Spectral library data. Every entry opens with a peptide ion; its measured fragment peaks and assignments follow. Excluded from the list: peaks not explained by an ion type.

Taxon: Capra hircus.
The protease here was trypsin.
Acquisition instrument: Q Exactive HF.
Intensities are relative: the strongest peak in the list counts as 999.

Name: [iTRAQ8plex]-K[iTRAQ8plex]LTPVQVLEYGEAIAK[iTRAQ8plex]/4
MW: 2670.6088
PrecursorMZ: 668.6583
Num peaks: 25
101.071 82 Imm-Q
102.055 159 Imm-E
136.076 411 Imm-Y
187.071 102 int. GE
221.092 58 int. YG
305.210 60 intact tag
325.186 115 int. PVQ
369.257 108 b1^2
425.799 125 b2^2
451.315 291 y1
467.315 131 b3-H2O^2
476.323 328 b3^2
522.352 481 y2
574.382 341 b5^2
635.434 126 y3
638.413 999 b6^2
687.946 631 b7^2
706.476 59 y4
737.510 48 b1
744.491 179 b8^2
809.010 162 b9^2
809.515 207 b9^2 iso1
850.588 54 b2
933.620 78 b3-H2O
951.636 51 b3
Estimated probability: 0.99

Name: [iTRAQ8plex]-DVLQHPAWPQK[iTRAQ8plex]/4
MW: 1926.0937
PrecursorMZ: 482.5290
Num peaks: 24
101.071 143 Imm-Q
110.071 999 Imm-H
159.091 534 Imm-W
169.097 173 int. PA
226.119 126 int. PQ
235.119 116 int. HP
305.209 83 intact tag
306.157 64 int. HPA
330.202 97 y3-NH3^2
338.718 83 y3^2
355.177 70 int. PAW
420.235 544 b1
449.257 420 b5^2
451.314 453 y1
497.783 132 b6^2
519.305 487 b2
533.302 301 b7^2
562.345 281 y2-NH3
579.374 74 y2
632.390 290 b3
732.452 82 a4
760.446 798 b4
869.514 82 a5
897.508 186 b5
Estimated probability: 0.99

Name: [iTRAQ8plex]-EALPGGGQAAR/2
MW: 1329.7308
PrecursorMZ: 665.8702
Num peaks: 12
112.088 84 Imm-R-NH3
175.120 359 y1
229.129 156 y2-NH3
434.251 683 b1
477.300 105 a2
505.288 441 b2
618.372 411 b3
696.345 217 y8-NH3
713.371 999 y8
826.455 167 y9
886.482 93 b7
897.487 527 y10
Estimated probability: 0.99

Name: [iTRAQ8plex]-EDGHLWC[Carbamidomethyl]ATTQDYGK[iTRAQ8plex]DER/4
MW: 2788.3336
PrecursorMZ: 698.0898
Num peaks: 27
110.071 999 Imm-H
133.043 46 Imm-C(cam)
159.092 310 Imm-W
167.093 65 int. GH-CO
175.119 140 y1
195.088 57 int. GH
204.081 64 int. C[Carbamidomethyl]A-CO
232.075 56 int. C[Carbamidomethyl]A
304.162 439 y2
333.123 42 int. C[Carbamidomethyl]AT
372.183 536 b4^2
428.726 110 b5^2
434.253 115 b1
536.289 118 y6^2
549.279 269 b2
601.781 47 b7^2
606.300 614 b3
715.364 162 a4
743.359 287 b4
758.881 47 y10^2
794.402 53 y11^2
856.444 85 b5
874.417 54 y12^2
908.510 41 y5
967.450 40 y13^2
1071.573 97 y6
1186.594 46 y7
Estimated probability: 0.99